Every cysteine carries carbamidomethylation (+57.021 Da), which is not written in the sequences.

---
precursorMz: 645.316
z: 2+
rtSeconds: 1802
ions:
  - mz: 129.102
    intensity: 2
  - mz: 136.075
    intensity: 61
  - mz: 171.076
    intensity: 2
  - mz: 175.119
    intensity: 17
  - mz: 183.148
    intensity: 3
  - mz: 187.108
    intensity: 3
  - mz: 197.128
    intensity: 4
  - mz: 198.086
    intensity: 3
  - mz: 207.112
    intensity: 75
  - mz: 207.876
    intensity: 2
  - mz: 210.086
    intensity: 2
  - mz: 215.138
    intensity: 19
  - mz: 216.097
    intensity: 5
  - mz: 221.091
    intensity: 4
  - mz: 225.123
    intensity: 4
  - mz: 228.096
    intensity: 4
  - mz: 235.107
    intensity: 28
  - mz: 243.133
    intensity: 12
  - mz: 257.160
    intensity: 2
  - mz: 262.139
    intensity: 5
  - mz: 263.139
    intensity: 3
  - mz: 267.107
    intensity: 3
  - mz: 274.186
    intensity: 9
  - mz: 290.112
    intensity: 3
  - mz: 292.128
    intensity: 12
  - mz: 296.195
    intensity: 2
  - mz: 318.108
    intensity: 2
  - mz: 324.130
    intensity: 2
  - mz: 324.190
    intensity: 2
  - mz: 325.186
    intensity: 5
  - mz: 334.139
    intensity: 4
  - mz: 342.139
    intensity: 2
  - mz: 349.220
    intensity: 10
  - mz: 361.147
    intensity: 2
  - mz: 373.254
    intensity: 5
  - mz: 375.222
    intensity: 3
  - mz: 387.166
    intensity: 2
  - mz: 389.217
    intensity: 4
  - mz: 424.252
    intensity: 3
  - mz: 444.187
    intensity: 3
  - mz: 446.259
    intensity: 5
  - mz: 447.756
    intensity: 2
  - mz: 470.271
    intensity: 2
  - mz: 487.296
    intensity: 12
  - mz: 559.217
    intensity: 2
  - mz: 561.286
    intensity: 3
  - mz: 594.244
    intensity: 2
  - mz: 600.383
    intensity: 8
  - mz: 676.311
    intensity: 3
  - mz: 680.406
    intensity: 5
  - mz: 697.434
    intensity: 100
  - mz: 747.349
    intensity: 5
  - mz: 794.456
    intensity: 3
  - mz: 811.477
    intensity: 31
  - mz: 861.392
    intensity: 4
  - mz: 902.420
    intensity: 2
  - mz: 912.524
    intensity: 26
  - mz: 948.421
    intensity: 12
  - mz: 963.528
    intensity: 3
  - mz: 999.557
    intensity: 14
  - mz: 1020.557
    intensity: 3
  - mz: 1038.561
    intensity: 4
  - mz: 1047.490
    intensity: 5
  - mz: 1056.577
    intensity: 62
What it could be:
1. ELVSNAS(fo)DALDK (confidence 0.40)
Observed mass: 1288.617 Da
Peak identities: y1-H2O (129.10); a2 (215.14); b2-H2O (225.12); b2 (243.13); y2 (262.14); b3-H2O (324.19); y3 (375.22); y4 (446.26); y5 (561.29); y6 (676.31); y7 (747.35); y8 (861.39); y9 (948.42); y10 (1047.49)

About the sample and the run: Proteolysis was carried out with trypsin. The fragmentation method was HCD, and the measurements were made on Q Exactive.